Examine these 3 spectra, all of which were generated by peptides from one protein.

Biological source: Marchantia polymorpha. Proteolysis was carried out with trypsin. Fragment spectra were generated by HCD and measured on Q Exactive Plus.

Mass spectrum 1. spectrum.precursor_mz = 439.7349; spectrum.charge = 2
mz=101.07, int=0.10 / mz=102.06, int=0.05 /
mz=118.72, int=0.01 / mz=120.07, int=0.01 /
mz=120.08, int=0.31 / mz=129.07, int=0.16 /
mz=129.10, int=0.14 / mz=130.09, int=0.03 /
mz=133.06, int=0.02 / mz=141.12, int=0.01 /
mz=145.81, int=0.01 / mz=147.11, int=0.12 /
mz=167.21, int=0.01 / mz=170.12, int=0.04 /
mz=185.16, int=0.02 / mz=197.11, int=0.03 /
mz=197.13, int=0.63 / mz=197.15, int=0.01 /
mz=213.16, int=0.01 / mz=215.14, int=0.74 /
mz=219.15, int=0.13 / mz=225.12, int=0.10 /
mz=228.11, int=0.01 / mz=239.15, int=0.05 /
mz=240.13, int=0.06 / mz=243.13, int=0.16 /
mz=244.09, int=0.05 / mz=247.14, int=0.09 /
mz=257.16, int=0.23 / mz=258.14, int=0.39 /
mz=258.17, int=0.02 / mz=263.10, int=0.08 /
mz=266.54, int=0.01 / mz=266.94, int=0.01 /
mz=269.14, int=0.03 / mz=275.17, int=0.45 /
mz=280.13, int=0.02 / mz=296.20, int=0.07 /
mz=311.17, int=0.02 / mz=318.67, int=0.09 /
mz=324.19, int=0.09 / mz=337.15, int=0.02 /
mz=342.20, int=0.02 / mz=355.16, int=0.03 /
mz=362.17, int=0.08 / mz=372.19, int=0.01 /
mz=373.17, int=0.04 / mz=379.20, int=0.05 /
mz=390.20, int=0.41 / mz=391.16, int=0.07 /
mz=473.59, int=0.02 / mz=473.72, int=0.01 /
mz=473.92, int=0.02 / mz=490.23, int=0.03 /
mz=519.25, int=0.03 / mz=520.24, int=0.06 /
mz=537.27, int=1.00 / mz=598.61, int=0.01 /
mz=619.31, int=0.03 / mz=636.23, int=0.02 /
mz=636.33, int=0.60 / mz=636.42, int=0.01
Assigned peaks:
y4: 537.27
a2: 215.14
y5: 636.33
y2: 275.17
y3: 390.20
y2-NH3: 258.14
immonium F: 120.08
y2-H2O: 257.16
b2: 243.13
y1-H2O: 129.10
int VF-CO: 219.15
y1: 147.11
immonium Q: 101.07
b2-H2O: 225.12
y5^2+: 318.67
int VF: 247.14
b3-H2O: 324.19
int VFD: 362.17
int FD: 263.10
int FDQ: 391.16
y4-NH3: 520.24
a1: 102.06
int DQ: 244.09
y3-NH3: 373.17
y5-NH3: 619.31
y1-NH3: 130.09
y4^2+: 269.14
int VFDQ: 490.23
y4-H2O: 519.25
int IV-CO: 185.16
b3: 342.20
int IV: 213.16
y3-H2O: 372.19
Best candidate: EIVFDQK, 99%

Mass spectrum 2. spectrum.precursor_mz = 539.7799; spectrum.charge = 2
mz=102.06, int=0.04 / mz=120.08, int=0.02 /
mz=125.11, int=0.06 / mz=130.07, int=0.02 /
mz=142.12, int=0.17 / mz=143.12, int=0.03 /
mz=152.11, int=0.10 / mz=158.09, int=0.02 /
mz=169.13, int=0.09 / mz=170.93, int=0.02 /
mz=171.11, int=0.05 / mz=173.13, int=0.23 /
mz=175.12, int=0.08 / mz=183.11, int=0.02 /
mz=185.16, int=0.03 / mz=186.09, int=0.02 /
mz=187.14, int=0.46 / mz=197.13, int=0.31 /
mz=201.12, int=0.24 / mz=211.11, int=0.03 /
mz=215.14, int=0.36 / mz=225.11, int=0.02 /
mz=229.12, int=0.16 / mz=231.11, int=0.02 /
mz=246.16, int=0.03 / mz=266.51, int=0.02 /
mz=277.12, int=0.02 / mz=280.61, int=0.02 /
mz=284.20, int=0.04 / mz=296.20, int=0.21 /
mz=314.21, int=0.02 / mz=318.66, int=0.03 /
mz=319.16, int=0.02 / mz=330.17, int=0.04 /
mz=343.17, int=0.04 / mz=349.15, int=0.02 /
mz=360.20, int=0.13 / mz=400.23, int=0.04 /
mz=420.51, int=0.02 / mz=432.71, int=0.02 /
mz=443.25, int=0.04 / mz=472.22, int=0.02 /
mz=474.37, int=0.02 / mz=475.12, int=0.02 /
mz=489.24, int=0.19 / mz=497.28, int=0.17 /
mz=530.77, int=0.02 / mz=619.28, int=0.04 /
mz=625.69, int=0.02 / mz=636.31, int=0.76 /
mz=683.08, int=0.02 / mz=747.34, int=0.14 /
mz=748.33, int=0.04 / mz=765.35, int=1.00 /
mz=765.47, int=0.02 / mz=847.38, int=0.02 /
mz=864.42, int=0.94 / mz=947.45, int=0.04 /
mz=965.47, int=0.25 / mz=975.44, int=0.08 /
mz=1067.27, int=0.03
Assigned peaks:
y6: 765.35
y7: 864.42
y5: 636.31
a2: 187.14
b2: 215.14
b2-H2O: 197.13
y8: 965.47
int TV: 201.12
int TV-CO: 173.13
b3-H2O: 296.20
y4: 489.24
int VE: 229.12
y6-H2O: 747.34
y3: 360.20
y1: 175.12
int TVE: 330.17
y3-NH3: 343.17
y8-H2O: 947.45
immonium E: 102.06
y5-NH3: 619.28
b4: 443.25
int VE-H2O: 211.11
y5^2+: 318.66
y2: 246.16
b3: 314.21
y7^2+: 432.71
int NA: 186.09
y4-NH3: 472.22
parent-H2O^2+: 530.77
int TV-H2O: 183.11
y1-NH3: 158.09
int EF: 277.12
immonium F: 120.08
Best candidate: LTVEFENAR, 99%

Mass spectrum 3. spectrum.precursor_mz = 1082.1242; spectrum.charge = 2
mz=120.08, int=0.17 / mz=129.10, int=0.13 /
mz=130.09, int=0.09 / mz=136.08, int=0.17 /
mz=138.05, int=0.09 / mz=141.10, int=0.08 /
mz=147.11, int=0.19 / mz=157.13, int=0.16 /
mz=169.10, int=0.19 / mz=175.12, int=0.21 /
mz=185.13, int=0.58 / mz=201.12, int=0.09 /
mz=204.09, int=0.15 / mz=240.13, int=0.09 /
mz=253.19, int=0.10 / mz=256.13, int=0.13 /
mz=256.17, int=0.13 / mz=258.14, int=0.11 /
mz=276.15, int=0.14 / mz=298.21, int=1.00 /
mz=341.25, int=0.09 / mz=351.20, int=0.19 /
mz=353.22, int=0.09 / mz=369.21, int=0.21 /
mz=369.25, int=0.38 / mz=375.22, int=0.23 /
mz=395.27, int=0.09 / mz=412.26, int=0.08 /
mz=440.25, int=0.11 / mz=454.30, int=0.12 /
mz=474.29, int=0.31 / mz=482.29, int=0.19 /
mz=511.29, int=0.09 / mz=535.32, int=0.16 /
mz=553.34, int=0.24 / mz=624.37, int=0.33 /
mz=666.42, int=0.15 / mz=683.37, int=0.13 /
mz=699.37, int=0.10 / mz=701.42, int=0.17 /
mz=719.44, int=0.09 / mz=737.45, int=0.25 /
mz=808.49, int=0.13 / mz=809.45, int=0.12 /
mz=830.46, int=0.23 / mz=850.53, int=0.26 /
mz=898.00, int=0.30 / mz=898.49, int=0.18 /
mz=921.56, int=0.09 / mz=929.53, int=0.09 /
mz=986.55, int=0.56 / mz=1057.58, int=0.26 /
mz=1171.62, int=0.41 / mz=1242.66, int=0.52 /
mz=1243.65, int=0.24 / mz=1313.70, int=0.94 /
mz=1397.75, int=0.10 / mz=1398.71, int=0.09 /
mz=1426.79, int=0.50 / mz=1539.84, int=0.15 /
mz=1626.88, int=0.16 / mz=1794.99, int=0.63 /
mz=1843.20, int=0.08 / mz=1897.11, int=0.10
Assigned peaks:
b3: 298.21
y14: 1313.70
y19: 1794.99
b2: 185.13
y10: 986.55
y13: 1242.66
y15: 1426.79
y12: 1171.62
b4: 369.25
b7: 624.37
y4: 474.29
y19^2+: 898.00
y11: 1057.58
b9: 850.53
b8: 737.45
int PASLIA: 553.34
y3: 375.22
y8: 830.46
int PASL: 369.21
int PASLI: 482.29
int AP: 169.10
y1: 147.11
y7: 701.42
y17: 1626.88
a2: 157.13
y2: 276.15
int IAA: 256.17
int PAS: 256.13
y1-H2O: 129.10
y2-H2O: 258.14
b8-H2O: 719.44
y9: 929.53
int LAPA: 353.22
b10: 921.56
int SL: 201.12
int LLAP: 395.27
int APA: 240.13
a4: 341.25
y1-NH3: 130.09
Best candidate: ALLAPASLIAANAGVEGAVVVEK, 99%

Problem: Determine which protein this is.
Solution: RuBisCO large subunit-binding protein subunit alpha, chloroplastic (AXG93_509s1240, A0A176WBB0).

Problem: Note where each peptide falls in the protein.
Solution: EIVFDQK (69-75), LTVEFENAR (274-282), ALLAPASLIAANAGVEGAVVVEK (511-533).

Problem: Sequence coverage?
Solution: Covered: 39 of 605 residues = 6%.